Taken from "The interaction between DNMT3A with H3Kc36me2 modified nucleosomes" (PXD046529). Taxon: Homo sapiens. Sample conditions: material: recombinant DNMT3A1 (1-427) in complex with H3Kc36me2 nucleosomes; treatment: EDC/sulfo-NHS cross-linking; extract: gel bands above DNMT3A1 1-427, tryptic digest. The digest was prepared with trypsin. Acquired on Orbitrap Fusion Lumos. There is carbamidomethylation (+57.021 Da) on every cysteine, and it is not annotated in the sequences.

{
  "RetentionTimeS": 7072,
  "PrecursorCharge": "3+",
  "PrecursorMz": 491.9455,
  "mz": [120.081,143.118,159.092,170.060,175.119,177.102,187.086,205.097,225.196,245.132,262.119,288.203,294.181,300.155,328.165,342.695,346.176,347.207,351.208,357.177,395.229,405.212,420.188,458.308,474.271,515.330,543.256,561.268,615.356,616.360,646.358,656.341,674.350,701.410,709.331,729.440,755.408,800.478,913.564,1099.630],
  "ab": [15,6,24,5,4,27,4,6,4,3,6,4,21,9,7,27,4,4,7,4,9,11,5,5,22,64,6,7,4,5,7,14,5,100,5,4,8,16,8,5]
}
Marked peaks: y5 at 701.41, y4 at 515.33, y5-NH3++ at 342.70, a2 at 177.10, imm(W) at 159.09, y6 at 800.48, imm(F) at 120.08, b7-H2O at 656.34, IGE internal at 300.16, y7 at 913.56, b8-H2O at 755.41, b6 at 561.27, y5++ at 351.21, a7 at 646.36, b6-H2O at 543.26, b3 at 262.12, b2 at 205.10, imm(K(ac)) at 143.12, y3 at 458.31, b7 at 674.35, y9 at 1099.63, y2 at 288.20, b2-H2O at 187.09, y1 at 175.12, GIGE internal at 357.18
Leading candidate: GFGIGELVWGK(+42.01)LR, probability 0.90
PTMs: acetylation on K11
Molecular formula: C70H108N18O17
Error: +0.5 ppm
Bond coverage: 10 of 12
From protein: DNA (cytosine-5)-methyltransferase 3A (DNMT3A, Q9Y6K1)
Position in protein: 289-301
Stretches of unproven order: G1-F2, G5-E6